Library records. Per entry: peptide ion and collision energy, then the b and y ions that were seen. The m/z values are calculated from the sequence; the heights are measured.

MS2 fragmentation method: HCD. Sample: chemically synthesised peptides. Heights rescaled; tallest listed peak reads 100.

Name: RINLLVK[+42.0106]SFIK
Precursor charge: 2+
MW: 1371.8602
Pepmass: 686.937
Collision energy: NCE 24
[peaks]
moz: 147.113; y: 67; assignment: y1,
moz: 260.197; y: 40; assignment: y2,
moz: 407.265; y: 9; assignment: y3,
moz: 440.292; y: 32; assignment: b7^2,
moz: 483.808; y: 33; assignment: b8^2,
moz: 494.297; y: 29; assignment: y4,
moz: 557.343; y: 24; assignment: b9^2,
moz: 610.404; y: 10; assignment: b5,
moz: 613.885; y: 25; assignment: b10^2,
moz: 664.403; y: 24; assignment: y5,
moz: 709.472; y: 43; assignment: b6,
moz: 763.471; y: 8; assignment: y6,
moz: 879.577; y: 33; assignment: b7,
moz: 966.609; y: 28; assignment: b8,
moz: 1113.678; y: 92; assignment: b9,
moz: 1226.762; y: 100; assignment: b10
//

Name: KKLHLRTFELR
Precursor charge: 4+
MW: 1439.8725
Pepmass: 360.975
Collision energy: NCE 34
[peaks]
moz: 129.102; y: 87; assignment: b2^2,
moz: 175.119; y: 86; assignment: y1,
moz: 254.174; y: 3; assignment: b4^2,
moz: 288.203; y: 94; assignment: y2,
moz: 293.196; y: 27; assignment: b7^3,
moz: 357.873; y: 38; assignment: y8^3,
moz: 395.568; y: 5; assignment: y9^3,
moz: 411.235; y: 22; assignment: y6^2,
moz: 417.246; y: 20; assignment: y3,
moz: 438.266; y: 27; assignment: y10^3,
moz: 467.777; y: 92; assignment: y7^2,
moz: 536.307; y: 100; assignment: y8^2,
moz: 564.314; y: 9; assignment: y4,
moz: 592.849; y: 80; assignment: y9^2,
moz: 665.362; y: 14; assignment: y5
//

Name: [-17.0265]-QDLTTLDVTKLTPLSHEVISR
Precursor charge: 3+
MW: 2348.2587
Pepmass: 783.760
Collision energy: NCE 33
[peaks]
moz: 175.119; y: 13; assignment: y1,
moz: 340.150; y: 18; assignment: b3,
moz: 370.706; y: 16; assignment: y6^2,
moz: 375.235; y: 11; assignment: y3,
moz: 414.222; y: 16; assignment: y7^2,
moz: 441.198; y: 43; assignment: b4,
moz: 474.303; y: 19; assignment: y4,
moz: 519.291; y: 36; assignment: y9^2,
moz: 542.246; y: 10; assignment: b5,
moz: 569.814; y: 16; assignment: y10^2,
moz: 603.346; y: 27; assignment: y5,
moz: 690.404; y: 13; assignment: y12^2,
moz: 740.405; y: 22; assignment: y6,
moz: 740.928; y: 25; assignment: y13^2,
moz: 770.357; y: 5; assignment: b7,
moz: 790.462; y: 17; assignment: y14^2,
moz: 827.437; y: 34; assignment: y7,
moz: 847.975; y: 30; assignment: y15^2,
moz: 904.517; y: 27; assignment: y16^2,
moz: 940.521; y: 8; assignment: y8,
moz: 955.041; y: 20; assignment: y17^2,
moz: 1005.565; y: 7; assignment: y18^2,
moz: 1037.574; y: 100; assignment: y9,
moz: 1138.621; y: 31; assignment: y10,
moz: 1211.652; y: 9; assignment: b11,
moz: 1251.706; y: 21; assignment: y11
//

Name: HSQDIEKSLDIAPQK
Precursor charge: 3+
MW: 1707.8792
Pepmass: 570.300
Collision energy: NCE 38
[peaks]
moz: 147.113; y: 20; assignment: y1,
moz: 225.098; y: 34; assignment: b2,
moz: 275.171; y: 10; assignment: y2,
moz: 353.157; y: 7; assignment: b3,
moz: 372.224; y: 100; assignment: y3,
moz: 443.261; y: 22; assignment: y4,
moz: 463.222; y: 7; assignment: b8^2,
moz: 468.184; y: 47; assignment: b4,
moz: 556.345; y: 8; assignment: y5,
moz: 577.278; y: 14; assignment: b10^2,
moz: 581.268; y: 28; assignment: b5,
moz: 633.820; y: 3; assignment: b11^2,
moz: 669.338; y: 1; assignment: b12^2,
moz: 671.372; y: 12; assignment: y6,
moz: 710.310; y: 32; assignment: b6,
moz: 784.456; y: 6; assignment: y7,
moz: 838.405; y: 5; assignment: b7,
moz: 871.488; y: 12; assignment: y8,
moz: 999.583; y: 2; assignment: y9,
moz: 1153.548; y: 1; assignment: b10
//

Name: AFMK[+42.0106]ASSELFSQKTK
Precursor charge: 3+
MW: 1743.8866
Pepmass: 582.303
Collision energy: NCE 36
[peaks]
moz: 147.113; y: 14; assignment: y1,
moz: 219.113; y: 60; assignment: b2,
moz: 248.160; y: 29; assignment: y2,
moz: 296.177; y: 5; assignment: y5^2,
moz: 350.153; y: 5; assignment: b3,
moz: 369.711; y: 9; assignment: y6^2,
moz: 376.255; y: 34; assignment: y3,
moz: 426.253; y: 5; assignment: y7^2,
moz: 504.314; y: 19; assignment: y4,
moz: 520.259; y: 16; assignment: b4,
moz: 534.290; y: 10; assignment: y9^2,
moz: 577.806; y: 10; assignment: y10^2,
moz: 591.346; y: 95; assignment: y5,
moz: 613.325; y: 19; assignment: y11^2,
moz: 678.328; y: 2; assignment: b6,
moz: 698.378; y: 26; assignment: y12^2,
moz: 738.414; y: 100; assignment: y6,
moz: 763.898; y: 7; assignment: y13^2,
moz: 851.499; y: 43; assignment: y7,
moz: 980.541; y: 19; assignment: y8,
moz: 1067.573; y: 24; assignment: y9,
moz: 1154.605; y: 53; assignment: y10,
moz: 1225.642; y: 57; assignment: y11
//

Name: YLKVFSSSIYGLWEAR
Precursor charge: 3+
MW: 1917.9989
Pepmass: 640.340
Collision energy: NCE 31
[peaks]
moz: 175.119; y: 8; assignment: y1,
moz: 246.156; y: 17; assignment: y2,
moz: 277.155; y: 5; assignment: b2,
moz: 281.143; y: 3; assignment: y4^2,
moz: 337.685; y: 4; assignment: y5^2,
moz: 375.199; y: 19; assignment: y3,
moz: 405.250; y: 2; assignment: b3,
moz: 447.727; y: 14; assignment: y7^2,
moz: 504.318; y: 4; assignment: b4,
moz: 561.278; y: 58; assignment: y4,
moz: 651.386; y: 3; assignment: b5,
moz: 674.362; y: 22; assignment: y5,
moz: 731.383; y: 100; assignment: y6,
moz: 738.419; y: 4; assignment: b6,
moz: 821.933; y: 2; assignment: y14^2,
moz: 825.451; y: 4; assignment: b7,
moz: 878.475; y: 2; assignment: y15^2,
moz: 894.447; y: 87; assignment: y7,
moz: 912.483; y: 23; assignment: b8,
moz: 1007.531; y: 11; assignment: y8,
moz: 1025.567; y: 14; assignment: b9,
moz: 1094.563; y: 2; assignment: y9,
moz: 1245.651; y: 3; assignment: b11
//

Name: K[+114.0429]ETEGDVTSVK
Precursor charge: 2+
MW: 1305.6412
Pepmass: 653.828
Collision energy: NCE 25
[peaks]
moz: 147.113; y: 19; assignment: y1,
moz: 246.181; y: 9; assignment: y2,
moz: 333.213; y: 16; assignment: y3,
moz: 372.188; y: 71; assignment: b2,
moz: 434.261; y: 17; assignment: y4,
moz: 437.201; y: 2; assignment: b7^2,
moz: 473.235; y: 22; assignment: b3,
moz: 487.725; y: 1; assignment: b8^2,
moz: 531.241; y: 1; assignment: b9^2,
moz: 533.329; y: 18; assignment: y5,
moz: 602.278; y: 17; assignment: b4,
moz: 648.356; y: 4; assignment: y6,
moz: 659.299; y: 2; assignment: b5,
moz: 705.378; y: 31; assignment: y7,
moz: 774.326; y: 10; assignment: b6,
moz: 834.420; y: 23; assignment: y8,
moz: 873.395; y: 7; assignment: b7,
moz: 935.468; y: 100; assignment: y9,
moz: 974.443; y: 6; assignment: b8,
moz: 1061.475; y: 5; assignment: b9,
moz: 1064.511; y: 15; assignment: y10,
moz: 1160.543; y: 9; assignment: b10
//

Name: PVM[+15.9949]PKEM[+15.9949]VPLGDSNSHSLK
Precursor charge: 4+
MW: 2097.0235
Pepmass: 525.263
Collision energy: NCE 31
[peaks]
moz: 147.113; y: 22; assignment: y1,
moz: 197.128; y: 46; assignment: b2,
moz: 242.648; y: 4; assignment: y4^2,
moz: 260.197; y: 5; assignment: y2,
moz: 286.164; y: 5; assignment: y5^2,
moz: 343.185; y: 5; assignment: y6^2,
moz: 344.164; y: 34; assignment: b3,
moz: 347.229; y: 13; assignment: y3,
moz: 349.681; y: 4; assignment: b6^2,
moz: 386.701; y: 30; assignment: y7^2,
moz: 423.198; y: 22; assignment: b7^2,
moz: 444.215; y: 4; assignment: y8^2,
moz: 472.733; y: 62; assignment: b8^2,
moz: 484.288; y: 10; assignment: y4,
moz: 521.259; y: 41; assignment: b9^2,
moz: 529.267; y: 13; assignment: y10^2,
moz: 553.279; y: 3; assignment: y15^3,
moz: 571.320; y: 18; assignment: y5,
moz: 577.801; y: 100; assignment: b10^2,
moz: 584.608; y: 2; assignment: b16^3,
moz: 585.630; y: 21; assignment: y16^3,
moz: 606.312; y: 5; assignment: b11^2,
moz: 627.328; y: 7; assignment: y12^2,
moz: 634.641; y: 19; assignment: y17^3,
moz: 651.313; y: 3; assignment: b18^3,
moz: 663.825; y: 13; assignment: b12^2,
moz: 667.664; y: 4; assignment: y18^3,
moz: 685.363; y: 11; assignment: y6,
moz: 698.354; y: 5; assignment: b6,
moz: 700.846; y: 1; assignment: y13^2,
moz: 707.341; y: 3; assignment: b13^2,
moz: 764.363; y: 2; assignment: b14^2,
moz: 765.367; y: 3; assignment: y14^2,
moz: 772.395; y: 10; assignment: y7,
moz: 845.390; y: 5; assignment: b7,
moz: 877.941; y: 6; assignment: y16^2,
moz: 887.422; y: 7; assignment: y8,
moz: 944.458; y: 41; assignment: b8,
moz: 1057.527; y: 9; assignment: y10,
moz: 1154.595; y: 8; assignment: b10
//

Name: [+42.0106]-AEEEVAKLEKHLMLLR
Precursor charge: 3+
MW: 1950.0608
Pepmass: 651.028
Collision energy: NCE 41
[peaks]
moz: 175.119; y: 45; assignment: y1,
moz: 243.098; y: 46; assignment: b2,
moz: 288.203; y: 10; assignment: y2,
moz: 372.140; y: 31; assignment: b3,
moz: 391.739; y: 31; assignment: y6^2,
moz: 401.287; y: 20; assignment: y3,
moz: 455.786; y: 7; assignment: y7^2,
moz: 501.183; y: 24; assignment: b4,
moz: 520.308; y: 6; assignment: y8^2,
moz: 532.328; y: 74; assignment: y4,
moz: 576.850; y: 13; assignment: y9^2,
moz: 600.251; y: 6; assignment: b5,
moz: 640.897; y: 20; assignment: y10^2,
moz: 645.412; y: 100; assignment: y5,
moz: 676.416; y: 26; assignment: y11^2,
moz: 725.950; y: 9; assignment: y12^2,
moz: 782.471; y: 95; assignment: y6,
moz: 790.471; y: 6; assignment: y13^2,
moz: 854.993; y: 4; assignment: y14^2,
moz: 910.565; y: 47; assignment: y7,
moz: 1039.608; y: 55; assignment: y8,
moz: 1152.692; y: 48; assignment: y9,
moz: 1280.787; y: 12; assignment: y10,
moz: 1351.824; y: 12; assignment: y11
//

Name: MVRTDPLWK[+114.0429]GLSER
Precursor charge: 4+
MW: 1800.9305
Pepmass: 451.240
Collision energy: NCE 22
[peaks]
moz: 175.119; y: 6; assignment: y1,
moz: 196.100; y: 3; assignment: y3^2,
moz: 231.116; y: 2; assignment: b2,
moz: 281.153; y: 1; assignment: y5^2,
moz: 302.150; y: 25; assignment: b5^2,
moz: 304.162; y: 3; assignment: y2,
moz: 330.510; y: 3; assignment: y7^3,
moz: 350.676; y: 23; assignment: b6^2,
moz: 391.194; y: 39; assignment: y3,
moz: 400.556; y: 13; assignment: y9^3,
moz: 402.222; y: 19; assignment: y6^2,
moz: 407.218; y: 8; assignment: b7^2,
moz: 414.553; y: 5; assignment: b9^3,
moz: 433.561; y: 2; assignment: b10^3,
moz: 438.898; y: 1; assignment: y10^3,
moz: 471.255; y: 3; assignment: b11^3,
moz: 495.262; y: 100; assignment: y7^2,
moz: 500.258; y: 7; assignment: b8^2,
moz: 504.278; y: 14; assignment: y4,
moz: 524.615; y: 14; assignment: y12^3,
moz: 551.804; y: 10; assignment: y8^2,
moz: 557.637; y: 36; assignment: y13^3,
moz: 561.299; y: 56; assignment: y5,
moz: 600.330; y: 47; assignment: y9^2,
moz: 603.292; y: 37; assignment: b5,
moz: 621.327; y: 1; assignment: b9^2,
moz: 649.837; y: 3; assignment: b10^2,
moz: 700.345; y: 32; assignment: b6,
moz: 706.379; y: 1; assignment: b11^2,
moz: 786.418; y: 1; assignment: y12^2,
moz: 803.437; y: 6; assignment: y6,
moz: 813.429; y: 17; assignment: b7,
moz: 814.417; y: 6; assignment: b13^2,
moz: 989.516; y: 3; assignment: y7,
moz: 999.508; y: 2; assignment: b8
//

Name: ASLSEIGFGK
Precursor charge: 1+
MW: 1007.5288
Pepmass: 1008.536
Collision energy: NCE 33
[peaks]
moz: 147.113; y: 6; assignment: y1,
moz: 159.076; y: 2; assignment: b2,
moz: 204.134; y: 29; assignment: y2,
moz: 272.160; y: 5; assignment: b3,
moz: 351.203; y: 32; assignment: y3,
moz: 359.193; y: 10; assignment: b4,
moz: 408.224; y: 100; assignment: y4,
moz: 488.235; y: 20; assignment: b5,
moz: 521.308; y: 54; assignment: y5,
moz: 601.319; y: 4; assignment: b6,
moz: 650.351; y: 14; assignment: y6,
moz: 658.341; y: 8; assignment: b7,
moz: 737.383; y: 20; assignment: y7,
moz: 805.409; y: 4; assignment: b8,
moz: 850.467; y: 6; assignment: y8,
moz: 862.430; y: 2; assignment: b9,
moz: 937.499; y: 3; assignment: y9
//

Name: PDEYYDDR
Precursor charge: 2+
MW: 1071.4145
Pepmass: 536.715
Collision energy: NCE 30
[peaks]
moz: 175.119; y: 23; assignment: y1,
moz: 213.087; y: 56; assignment: b2,
moz: 290.146; y: 63; assignment: y2,
moz: 342.130; y: 41; assignment: b3,
moz: 405.173; y: 12; assignment: y3,
moz: 505.193; y: 12; assignment: b4,
moz: 568.236; y: 40; assignment: y4,
moz: 731.299; y: 47; assignment: y5,
moz: 783.283; y: 8; assignment: b6,
moz: 860.342; y: 64; assignment: y6,
moz: 975.369; y: 100; assignment: y7
//

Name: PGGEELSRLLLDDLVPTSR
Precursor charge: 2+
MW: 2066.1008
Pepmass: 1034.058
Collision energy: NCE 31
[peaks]
moz: 460.251; y: 33; assignment: y4,
moz: 672.404; y: 100; assignment: y6,
moz: 787.431; y: 100; assignment: y7,
moz: 1280.684; y: 67; assignment: b12,
moz: 1395.711; y: 33; assignment: b13
//

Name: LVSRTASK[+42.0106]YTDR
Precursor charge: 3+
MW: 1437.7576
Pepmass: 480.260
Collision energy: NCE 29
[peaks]
moz: 175.119; y: 6; assignment: y1,
moz: 213.160; y: 6; assignment: b2,
moz: 290.146; y: 1; assignment: y2,
moz: 362.685; y: 1; assignment: y5^2,
moz: 391.194; y: 7; assignment: y3,
moz: 554.257; y: 12; assignment: y4,
moz: 570.294; y: 2; assignment: y9^2,
moz: 613.810; y: 100; assignment: y10^2,
moz: 628.378; y: 2; assignment: b6,
moz: 663.344; y: 36; assignment: y11^2,
moz: 715.410; y: 2; assignment: b7,
moz: 724.362; y: 2; assignment: y5,
moz: 811.394; y: 2; assignment: y6,
moz: 885.515; y: 2; assignment: b8,
moz: 983.479; y: 1; assignment: y8
//